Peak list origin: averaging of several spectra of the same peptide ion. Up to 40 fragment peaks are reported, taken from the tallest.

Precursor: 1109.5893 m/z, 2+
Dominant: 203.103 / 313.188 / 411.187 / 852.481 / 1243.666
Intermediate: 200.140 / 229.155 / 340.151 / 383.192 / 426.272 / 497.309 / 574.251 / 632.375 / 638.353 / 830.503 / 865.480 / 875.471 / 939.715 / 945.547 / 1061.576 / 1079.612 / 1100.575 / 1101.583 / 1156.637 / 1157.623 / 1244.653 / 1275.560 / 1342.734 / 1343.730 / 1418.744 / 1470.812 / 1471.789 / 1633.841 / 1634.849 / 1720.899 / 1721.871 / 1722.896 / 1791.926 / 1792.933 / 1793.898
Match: VVNIASYQVSPN(deam)DVVSIREK - almost certain, 98%
PTMs: deamidation on N12; Chemical formula: C97H160N26O33; Calculated mass: 2217.1641 Da; Intensity explained: 36%; Bond coverage: 11 of 19; Source protein: Small ribosomal subunit protein uS4 (rpsD, P0A7V8); Residues whose order the peaks leave open: V1-N3, P11-N12, S16-K20
Peaks accounted for: 313.188 [b3], 426.272 [b4], 497.309 [b5], 632.375 [y5], 830.503 [y7], 875.471 [b8], 945.547 [y8], 1061.576 [b10], 1100.575 [prec-18^2], 1157.623 [y10], 1244.653 [y11], 1343.730 [y12], 1471.789 [y13], 1634.849 [y14], 1721.871 [y15], 1722.896 [y15 isotope], 1792.933 [y16]

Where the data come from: organism=Escherichia coli. The fragments were produced by HCD.